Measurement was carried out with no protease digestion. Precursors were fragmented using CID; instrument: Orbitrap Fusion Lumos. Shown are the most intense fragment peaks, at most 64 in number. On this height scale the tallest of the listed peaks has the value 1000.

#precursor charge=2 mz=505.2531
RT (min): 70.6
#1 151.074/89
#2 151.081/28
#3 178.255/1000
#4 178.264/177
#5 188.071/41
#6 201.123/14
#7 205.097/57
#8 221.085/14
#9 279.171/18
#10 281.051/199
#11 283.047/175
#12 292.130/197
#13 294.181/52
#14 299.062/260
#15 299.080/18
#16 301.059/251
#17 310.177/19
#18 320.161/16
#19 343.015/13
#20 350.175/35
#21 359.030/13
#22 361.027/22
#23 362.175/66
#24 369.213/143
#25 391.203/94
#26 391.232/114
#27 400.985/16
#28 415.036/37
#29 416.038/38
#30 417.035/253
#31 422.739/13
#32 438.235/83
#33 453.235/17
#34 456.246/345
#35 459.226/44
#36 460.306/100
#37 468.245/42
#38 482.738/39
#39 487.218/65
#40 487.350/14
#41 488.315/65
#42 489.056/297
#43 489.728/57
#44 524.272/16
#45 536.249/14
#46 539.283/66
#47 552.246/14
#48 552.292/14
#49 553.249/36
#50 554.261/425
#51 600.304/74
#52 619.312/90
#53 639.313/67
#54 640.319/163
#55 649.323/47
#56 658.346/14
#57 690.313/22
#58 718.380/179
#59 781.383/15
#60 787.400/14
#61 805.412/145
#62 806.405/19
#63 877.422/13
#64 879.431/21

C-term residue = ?
Tryptophan [W].

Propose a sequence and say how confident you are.
EVVGAYVSW [firm]

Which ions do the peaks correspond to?
201.123 [a2] | 205.097 [y1] | 292.130 [y2] | 310.177 [b3-H2O] | 391.203 [y3] | 438.235 [b5-H2O] | 456.246 [b5] | 536.249 [y4-H2O] | 554.261 [y4] | 619.312 [b6] | 718.380 [b7] | 781.383 [y7] | 787.400 [b8-H2O] | 805.412 [b8]